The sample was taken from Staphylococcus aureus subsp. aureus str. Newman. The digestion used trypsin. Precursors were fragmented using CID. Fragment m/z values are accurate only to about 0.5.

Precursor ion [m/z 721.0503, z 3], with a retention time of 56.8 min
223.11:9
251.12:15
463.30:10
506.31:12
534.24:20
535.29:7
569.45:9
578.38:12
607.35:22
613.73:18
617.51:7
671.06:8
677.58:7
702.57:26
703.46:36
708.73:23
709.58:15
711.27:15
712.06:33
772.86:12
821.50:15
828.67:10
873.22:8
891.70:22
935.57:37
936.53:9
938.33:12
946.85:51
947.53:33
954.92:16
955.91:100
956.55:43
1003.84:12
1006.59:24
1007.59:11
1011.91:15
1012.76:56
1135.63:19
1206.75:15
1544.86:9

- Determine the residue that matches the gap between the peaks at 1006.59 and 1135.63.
  Spacing 129.04 -> glutamate (E), residue mass 129.04.

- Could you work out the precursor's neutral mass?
  The neutral mass is 2160.129 Da, from (m/z − 1.00728) × 3.

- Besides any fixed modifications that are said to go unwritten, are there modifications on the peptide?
  Yes, the peptide carries a heavy SILAC label on K5 and a heavy SILAC label on R19.

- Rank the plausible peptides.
  1) HIETK[Label:13C(6)15N(2)]PQLAEANTLTYGTR[Label:13C(6)15N(4)], 0.99

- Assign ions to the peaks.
  955.91,y17²⁺
1012.76,y18²⁺
935.57,y8
703.46,y6-NH3
1006.59,y9
607.35,y5
891.70,y16²⁺
1135.63,y10
613.73,b11²⁺
1206.75,y11
821.50,y7
251.12,b2
938.33,b17²⁺
1003.84,y18-H2O²⁺
772.86,y14²⁺
578.38,b10²⁺
506.31,y4
1007.59,y9 13C
828.67,b15²⁺
463.30,b4-H2O
936.53,y8 13C
1544.86,y14
569.45,b10-H2O²⁺
671.06,b12²⁺
617.51,b5

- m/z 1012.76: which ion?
  mz=1012.76; ion=y18²⁺; description=the last 18 residues (IETKPQLAEANTLTYGTR), charge 2+

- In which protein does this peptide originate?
  6-phosphogluconate dehydrogenase, decarboxylating (NWMN_2201, A0A0H3KID5), residues 124 to 142.

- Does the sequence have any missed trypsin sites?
  There are none.

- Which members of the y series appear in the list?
  y4, y5, y7, y8, y9, y10, y11, y14, y16, y17 and y18.